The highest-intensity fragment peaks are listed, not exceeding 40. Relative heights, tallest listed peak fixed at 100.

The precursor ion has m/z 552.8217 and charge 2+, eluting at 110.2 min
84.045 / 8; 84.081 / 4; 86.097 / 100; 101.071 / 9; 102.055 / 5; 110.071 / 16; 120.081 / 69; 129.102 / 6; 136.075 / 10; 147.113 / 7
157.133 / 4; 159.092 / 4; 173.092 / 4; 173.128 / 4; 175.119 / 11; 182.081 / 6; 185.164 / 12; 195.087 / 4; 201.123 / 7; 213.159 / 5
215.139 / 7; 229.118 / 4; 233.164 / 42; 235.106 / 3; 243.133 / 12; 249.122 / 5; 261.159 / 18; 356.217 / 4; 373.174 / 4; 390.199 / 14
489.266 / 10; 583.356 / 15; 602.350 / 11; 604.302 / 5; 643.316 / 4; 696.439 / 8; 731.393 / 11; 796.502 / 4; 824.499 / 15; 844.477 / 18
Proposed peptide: LFLEIVNEK (90%)
Mods: none; Elemental formula: C52H85N11O15; Calculated mass: 1103.6227 Da; Precursor error: +5.6 ppm; Matched intensity: 72%; Cleavages seen: 6 of 8; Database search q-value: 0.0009; Protein: Monoacylglycerol lipase ABHD6 (Abhd6, Q8R2Y0); Protein's organism: Mus musculus; Residues the ladder does not order: L1-F2, N7-E8
Annotated peaks: 147.11 y1, 390.20 y3, 489.27 y4, 602.35 y5, 731.39 y6, 844.48 y7, 261.16 b2, 129.10 y1-H2O, 373.17 y3-NH3, 233.16 a2, 185.16 IV-CO internal, 213.16 IV internal, 215.14 LE-CO internal, 243.13 LE internal, 356.22 LEI internal, 84.05 imm. E-H2O, 84.08 imm. K-NH3, 86.10 imm. L/I, 102.06 imm. E, 120.08 imm. F

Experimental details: Organism(s): Mus musculus. Sample details: genotype: wild type. Digestion was done with trypsin. Instrument = Q Exactive Plus; fragmentation = HCD.